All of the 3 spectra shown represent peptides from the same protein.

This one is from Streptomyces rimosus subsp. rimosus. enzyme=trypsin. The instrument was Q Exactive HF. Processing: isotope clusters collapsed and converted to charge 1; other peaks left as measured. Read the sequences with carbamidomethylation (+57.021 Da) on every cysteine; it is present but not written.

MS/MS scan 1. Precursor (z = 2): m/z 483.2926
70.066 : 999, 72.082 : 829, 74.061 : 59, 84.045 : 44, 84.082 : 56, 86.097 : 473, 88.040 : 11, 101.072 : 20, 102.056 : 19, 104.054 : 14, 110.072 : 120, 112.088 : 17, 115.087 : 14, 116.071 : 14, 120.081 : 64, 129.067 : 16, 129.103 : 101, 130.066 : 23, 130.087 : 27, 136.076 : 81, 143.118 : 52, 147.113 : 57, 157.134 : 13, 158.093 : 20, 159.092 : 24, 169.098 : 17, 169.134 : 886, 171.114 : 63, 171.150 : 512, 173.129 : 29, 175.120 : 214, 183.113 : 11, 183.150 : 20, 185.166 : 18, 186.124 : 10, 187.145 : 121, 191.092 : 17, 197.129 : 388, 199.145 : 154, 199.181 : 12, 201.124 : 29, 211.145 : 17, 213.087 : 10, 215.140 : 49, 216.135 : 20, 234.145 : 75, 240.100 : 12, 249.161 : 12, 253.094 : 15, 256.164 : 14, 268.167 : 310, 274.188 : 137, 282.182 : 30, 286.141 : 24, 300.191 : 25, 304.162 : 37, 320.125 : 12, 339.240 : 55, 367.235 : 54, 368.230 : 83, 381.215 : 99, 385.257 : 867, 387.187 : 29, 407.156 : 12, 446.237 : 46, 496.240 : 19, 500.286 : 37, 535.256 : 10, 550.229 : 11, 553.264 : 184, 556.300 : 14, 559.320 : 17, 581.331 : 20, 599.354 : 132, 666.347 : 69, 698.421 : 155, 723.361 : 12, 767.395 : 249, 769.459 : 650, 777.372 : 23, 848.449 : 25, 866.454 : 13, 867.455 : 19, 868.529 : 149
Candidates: {"PVAVVDPLR": 0.99}
What each peak is:
70.066  imm. P
72.082  imm. V
86.097  imm. L/I
88.040  imm. D
112.088  imm. R-NH3
143.118  int(VA-CO)
158.093  y1-NH3+
169.134  a2+
171.114  int(VA)
171.150  int(VV-CO)
175.120  y1+
183.150  int(PL-CO)
197.129  b2+
199.145  int(VV)
211.145  int(PL)
213.087  int(DP)
268.167  b3+
339.240  a4+
367.235  b4+
368.230  y3-NH3+
385.257  y3+
500.286  y4+
581.331  b6+
599.354  y5+
698.421  y6+
769.459  y7+
868.529  y8+

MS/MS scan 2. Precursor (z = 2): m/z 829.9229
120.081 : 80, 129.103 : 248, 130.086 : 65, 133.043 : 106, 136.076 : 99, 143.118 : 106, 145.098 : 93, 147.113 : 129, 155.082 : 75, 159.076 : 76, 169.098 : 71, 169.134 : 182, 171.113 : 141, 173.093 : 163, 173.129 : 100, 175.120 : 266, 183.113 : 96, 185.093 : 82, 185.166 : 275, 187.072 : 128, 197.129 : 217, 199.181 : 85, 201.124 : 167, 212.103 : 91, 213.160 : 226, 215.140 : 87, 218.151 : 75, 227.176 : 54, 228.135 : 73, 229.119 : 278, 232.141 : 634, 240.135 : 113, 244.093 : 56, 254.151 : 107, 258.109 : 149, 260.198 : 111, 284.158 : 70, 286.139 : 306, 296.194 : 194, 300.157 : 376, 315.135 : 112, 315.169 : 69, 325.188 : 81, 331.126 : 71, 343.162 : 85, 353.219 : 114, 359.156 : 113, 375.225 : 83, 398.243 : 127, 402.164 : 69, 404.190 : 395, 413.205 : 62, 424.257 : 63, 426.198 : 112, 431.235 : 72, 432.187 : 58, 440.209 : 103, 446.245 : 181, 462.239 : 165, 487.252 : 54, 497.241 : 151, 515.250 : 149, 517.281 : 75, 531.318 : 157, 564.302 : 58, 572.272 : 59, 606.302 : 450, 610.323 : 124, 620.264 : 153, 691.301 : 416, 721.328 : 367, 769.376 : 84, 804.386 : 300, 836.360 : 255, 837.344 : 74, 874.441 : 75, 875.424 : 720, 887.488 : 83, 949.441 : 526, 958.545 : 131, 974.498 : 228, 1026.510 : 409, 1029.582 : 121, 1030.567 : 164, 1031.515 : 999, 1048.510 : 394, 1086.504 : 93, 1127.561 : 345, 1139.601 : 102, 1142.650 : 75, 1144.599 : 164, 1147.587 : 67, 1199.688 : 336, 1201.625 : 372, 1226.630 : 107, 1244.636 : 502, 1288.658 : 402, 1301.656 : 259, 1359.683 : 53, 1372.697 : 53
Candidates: {"IDAASGLGVAIATDGN[+0.9840]GR": 0.99}
What each peak is:
175.120  y1+
201.124  a2+
228.135  int(GLG)
229.119  b2+
232.141  y2+
258.109  int(DAA)
300.157  b3+
315.169  int(SGLG)
404.190  y4+
487.252  a6+
497.241  b6-H2O+
515.250  b6+
610.323  b7-H2O+
620.264  y6+
691.301  y7+
804.386  y8+
875.424  y9+
974.498  y10+
1031.515  y11+
1127.561  y12-NH3+
1144.599  y12+
1201.625  y13+
1288.658  y14+
1359.683  y15+

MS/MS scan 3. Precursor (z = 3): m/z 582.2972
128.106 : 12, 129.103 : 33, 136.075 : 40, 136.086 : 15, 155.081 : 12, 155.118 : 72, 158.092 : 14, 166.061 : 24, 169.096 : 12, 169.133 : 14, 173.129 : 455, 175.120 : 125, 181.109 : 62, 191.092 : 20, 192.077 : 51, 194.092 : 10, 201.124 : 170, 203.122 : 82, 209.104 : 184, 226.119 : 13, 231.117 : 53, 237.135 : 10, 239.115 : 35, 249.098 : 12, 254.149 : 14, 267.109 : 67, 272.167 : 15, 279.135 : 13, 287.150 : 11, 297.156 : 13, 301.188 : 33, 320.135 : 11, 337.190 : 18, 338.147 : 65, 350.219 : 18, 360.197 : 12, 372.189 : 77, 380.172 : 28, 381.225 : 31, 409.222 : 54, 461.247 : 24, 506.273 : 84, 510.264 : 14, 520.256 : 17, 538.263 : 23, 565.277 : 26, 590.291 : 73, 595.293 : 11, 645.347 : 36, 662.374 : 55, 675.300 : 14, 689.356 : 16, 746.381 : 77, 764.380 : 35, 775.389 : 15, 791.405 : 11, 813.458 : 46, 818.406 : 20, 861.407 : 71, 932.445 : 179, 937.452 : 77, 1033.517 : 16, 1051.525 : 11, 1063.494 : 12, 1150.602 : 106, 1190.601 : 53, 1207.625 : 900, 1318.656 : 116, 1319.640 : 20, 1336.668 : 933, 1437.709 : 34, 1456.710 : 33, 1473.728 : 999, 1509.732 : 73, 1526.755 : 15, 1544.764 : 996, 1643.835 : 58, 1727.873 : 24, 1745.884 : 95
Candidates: {"TVAHEGPVYERPYAR": 0.99}
What each peak is:
136.075  imm. Y
155.081  int(GP)
158.092  y1-NH3+
173.129  a2+
175.120  y1+
181.109  int(AH-CO)
201.124  b2+
209.104  int(AH)
239.115  int(HE-CO)
249.098  int(HE-H2O)
254.149  b3-H2O+
267.109  int(HE)
320.135  int(AHE-H2O)
338.147  int(AHE)
381.225  a4+
409.222  b4+
506.273  y4+
510.264  a5+
520.256  b5-H2O+
538.263  b5+
645.347  y5-NH3+
662.374  y5+
764.380  y13-NH3++
791.405  b8+
937.452  y7-NH3+
1150.602  y9+
1190.601  y10-NH3+
1207.625  y10+
1318.656  b12-H2O+
1319.640  b12-NH3+
1336.668  b12+
1456.710  y12-NH3+
1473.728  y12+
1526.755  y13-H2O+
1544.764  y13+
1643.835  y14+

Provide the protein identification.
Phosphoribosylformylglycinamidine synthase subunit PurL (purL, A0ABY3Z3V4).

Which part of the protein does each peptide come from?
PVAVVDPLR (134-142), TVAHEGPVYERPYAR (378-392), IDAASGLGVAIATDGNGR (460-477).

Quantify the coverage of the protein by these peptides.
The peptides cover 42 of the 749 residues, i.e. 6%.